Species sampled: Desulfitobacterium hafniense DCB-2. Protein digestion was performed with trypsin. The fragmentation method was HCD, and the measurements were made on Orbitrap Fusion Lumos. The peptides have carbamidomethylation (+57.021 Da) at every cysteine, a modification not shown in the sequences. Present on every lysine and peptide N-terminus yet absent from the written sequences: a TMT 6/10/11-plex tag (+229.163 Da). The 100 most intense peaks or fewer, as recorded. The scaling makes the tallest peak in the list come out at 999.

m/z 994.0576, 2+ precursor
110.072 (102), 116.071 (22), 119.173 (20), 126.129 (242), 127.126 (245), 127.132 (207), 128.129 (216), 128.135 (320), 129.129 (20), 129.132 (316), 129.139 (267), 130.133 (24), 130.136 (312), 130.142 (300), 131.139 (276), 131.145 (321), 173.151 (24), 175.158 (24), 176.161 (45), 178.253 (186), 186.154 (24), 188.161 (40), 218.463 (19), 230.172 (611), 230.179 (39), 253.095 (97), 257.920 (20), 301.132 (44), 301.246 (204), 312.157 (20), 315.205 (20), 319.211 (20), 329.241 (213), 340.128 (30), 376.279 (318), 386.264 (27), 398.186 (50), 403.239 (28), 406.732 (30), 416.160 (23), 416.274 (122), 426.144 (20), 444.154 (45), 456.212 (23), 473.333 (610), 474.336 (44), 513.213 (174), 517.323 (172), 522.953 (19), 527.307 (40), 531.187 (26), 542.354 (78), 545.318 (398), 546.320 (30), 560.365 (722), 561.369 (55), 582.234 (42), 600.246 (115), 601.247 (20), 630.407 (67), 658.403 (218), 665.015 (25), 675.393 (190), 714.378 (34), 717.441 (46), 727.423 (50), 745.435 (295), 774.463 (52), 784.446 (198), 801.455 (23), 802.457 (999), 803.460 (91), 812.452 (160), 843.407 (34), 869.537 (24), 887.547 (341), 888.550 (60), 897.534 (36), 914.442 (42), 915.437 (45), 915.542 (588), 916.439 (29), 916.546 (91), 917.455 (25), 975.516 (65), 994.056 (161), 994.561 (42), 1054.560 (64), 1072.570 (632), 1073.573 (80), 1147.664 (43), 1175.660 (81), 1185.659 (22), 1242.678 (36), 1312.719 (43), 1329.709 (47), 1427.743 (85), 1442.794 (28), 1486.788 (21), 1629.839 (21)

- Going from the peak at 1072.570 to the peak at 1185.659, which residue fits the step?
  Gap: 113.089 | Match: leucine or isoleucine (L/I) | Residue mass: 113.084

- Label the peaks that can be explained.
  110.072 -> immonium H; 126.129 -> reporter; 127.126 -> reporter; 127.132 -> reporter; 128.129 -> reporter; 128.135 -> reporter; 129.129 -> reporter; 129.132 -> reporter; 129.139 -> reporter; 130.133 -> reporter; 130.136 -> reporter; 130.142 -> reporter; 131.139 -> reporter; 131.145 -> reporter; 230.172 -> intact tag; 253.095 -> int(HD); 301.132 -> int(YH); 301.246 -> a1; 329.241 -> b1; 340.128 -> int(HDS); 376.279 -> y1; 398.186 -> int(PYH); 416.160 -> int(YHD); 416.274 -> b2; 473.333 -> y2; 474.336 -> y2 13C; 513.213 -> int(PYHD); 517.323 -> a3; 527.307 -> b3-H2O; 542.354 -> y3-H2O; 545.318 -> b3; 546.320 -> b3 13C; 560.365 -> y3; 561.369 -> y3 13C; 600.246 -> int(PYHDS); 601.247 -> int(PYHDS) 13C; 630.407 -> a4; 658.403 -> b4; 675.393 -> y4; 714.378 -> b11^2; 717.441 -> a5; 727.423 -> b5-H2O; 745.435 -> b5; 774.463 -> a6; 784.446 -> b6-H2O; 802.457 -> b6; 803.460 -> b6 13C; 812.452 -> y5; 887.547 -> a7; 888.550 -> a7 13C; 897.534 -> b7-H2O; 915.542 -> b7; 916.546 -> b7 13C; 975.516 -> y6; 994.056 -> p^2; 994.561 -> p^2 13C; 1054.560 -> y7-H2O; 1072.570 -> y7; 1073.573 -> y7 13C; 1147.664 -> a9; 1175.660 -> b9; 1185.659 -> y8; 1242.678 -> y9; 1312.719 -> b10; 1329.709 -> y10; 1427.743 -> b11; 1442.794 -> y11

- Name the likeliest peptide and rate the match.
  {"VSELSGIPYHDSPK": 0.99}

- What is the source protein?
  Alanine--tRNA ligase (alaS, B8FQC2), residues 252 to 265.